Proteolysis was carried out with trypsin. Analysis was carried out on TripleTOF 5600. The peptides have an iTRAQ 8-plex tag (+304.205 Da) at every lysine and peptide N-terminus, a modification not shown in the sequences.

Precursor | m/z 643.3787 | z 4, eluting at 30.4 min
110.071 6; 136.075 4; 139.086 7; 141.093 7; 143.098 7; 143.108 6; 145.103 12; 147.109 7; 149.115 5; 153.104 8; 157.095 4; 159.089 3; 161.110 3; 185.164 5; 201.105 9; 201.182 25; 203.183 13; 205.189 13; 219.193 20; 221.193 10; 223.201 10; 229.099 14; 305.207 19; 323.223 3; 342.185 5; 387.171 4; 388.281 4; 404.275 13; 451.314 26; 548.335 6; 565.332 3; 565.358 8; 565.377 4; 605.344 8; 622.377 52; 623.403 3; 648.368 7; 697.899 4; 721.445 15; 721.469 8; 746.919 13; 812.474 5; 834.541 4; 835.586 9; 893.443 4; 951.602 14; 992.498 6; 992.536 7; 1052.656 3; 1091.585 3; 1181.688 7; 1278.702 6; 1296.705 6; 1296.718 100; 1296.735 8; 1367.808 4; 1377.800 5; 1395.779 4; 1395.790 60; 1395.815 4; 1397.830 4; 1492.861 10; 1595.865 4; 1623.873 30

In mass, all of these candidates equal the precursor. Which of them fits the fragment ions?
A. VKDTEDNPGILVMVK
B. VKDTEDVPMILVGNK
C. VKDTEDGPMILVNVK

Choice B, VKDTEDVPMILVGNK.

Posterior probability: 99%
Explained peaks: {"1296.718": "b6", "1395.790": "b7", "622.377": "y3", "1623.873": "b9", "451.314": "y1", "721.445": "y4", "229.099": "internal-PM", "951.602": "b3", "404.275": "b1", "746.919": "b8^2", "201.105": "internal-PM-CO", "605.344": "y3-NH3", "565.358": "y2", "1181.688": "b5", "1278.702": "b6-H2O", "548.335": "y2-NH3", "157.095": "internal-VG", "834.541": "y5", "1052.656": "b4"}